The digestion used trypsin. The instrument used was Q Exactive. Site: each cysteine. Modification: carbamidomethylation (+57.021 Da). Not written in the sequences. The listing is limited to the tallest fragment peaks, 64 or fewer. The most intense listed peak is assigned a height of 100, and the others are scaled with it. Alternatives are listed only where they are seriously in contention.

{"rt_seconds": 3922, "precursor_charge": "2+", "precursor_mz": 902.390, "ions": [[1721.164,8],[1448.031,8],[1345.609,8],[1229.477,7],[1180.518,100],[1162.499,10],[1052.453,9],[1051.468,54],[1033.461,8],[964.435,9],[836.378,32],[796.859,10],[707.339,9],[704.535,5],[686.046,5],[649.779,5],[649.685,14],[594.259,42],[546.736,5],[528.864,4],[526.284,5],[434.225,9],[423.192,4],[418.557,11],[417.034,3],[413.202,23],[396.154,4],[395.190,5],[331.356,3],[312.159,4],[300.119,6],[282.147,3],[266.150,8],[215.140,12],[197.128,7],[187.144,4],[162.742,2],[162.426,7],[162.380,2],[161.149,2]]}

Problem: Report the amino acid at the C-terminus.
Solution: K = lysine.

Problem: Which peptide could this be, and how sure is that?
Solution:
1. ITES(ph)IESQEICGTEK [0.95]

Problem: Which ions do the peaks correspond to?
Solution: 1180.52 is y10, 1051.47 is y9, 594.26 is y5, 836.38 is y7, 413.20 is b4-H3PO4, 215.14 is b2, 796.86 is y14-H3PO4 2+, 1162.50 is y10-H2O, 964.44 is y8, 707.34 is y6, 434.23 is y4, 1033.46 is y9-H2O, 197.13 is b2-H2O, 526.28 is b5-H3PO4, 187.14 is a2

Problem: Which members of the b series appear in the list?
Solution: b2.